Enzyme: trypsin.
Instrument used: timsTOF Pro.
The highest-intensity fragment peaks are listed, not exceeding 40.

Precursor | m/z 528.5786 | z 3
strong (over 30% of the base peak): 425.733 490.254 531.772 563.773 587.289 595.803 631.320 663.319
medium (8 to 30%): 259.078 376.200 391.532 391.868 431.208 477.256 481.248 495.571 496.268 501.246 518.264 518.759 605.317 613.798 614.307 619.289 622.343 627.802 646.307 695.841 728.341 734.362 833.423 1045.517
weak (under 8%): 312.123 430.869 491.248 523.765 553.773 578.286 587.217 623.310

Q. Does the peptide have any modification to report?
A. Yes. Modification list: oxidation on M5.

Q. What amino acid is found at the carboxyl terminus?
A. R = arginine.

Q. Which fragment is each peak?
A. y4 (622.343); y5^2+ (376.200); y6^2+ (425.733); y7^2+ (490.254); y8^2+ (563.773); y9^2+ (627.802); y10^2+ (663.319); y3-17 (477.256); y4-17 (605.317); y5-17 (734.362); y6-17 (833.423); y7-18^2+ (481.248); y8-64^2+ (531.772); y9-64^2+ (595.803); y9-17^2+ (619.289); y10-64^2+ (631.320); b3-18 (312.123); b5-18 (587.217)

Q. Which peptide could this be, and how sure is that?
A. EEAQM[Oxidation]EVEQYRR
ID confidence: 99%
Other contenders: none

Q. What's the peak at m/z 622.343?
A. m/z 622.343: y4, the last 4 residues (QYRR), charge 1+.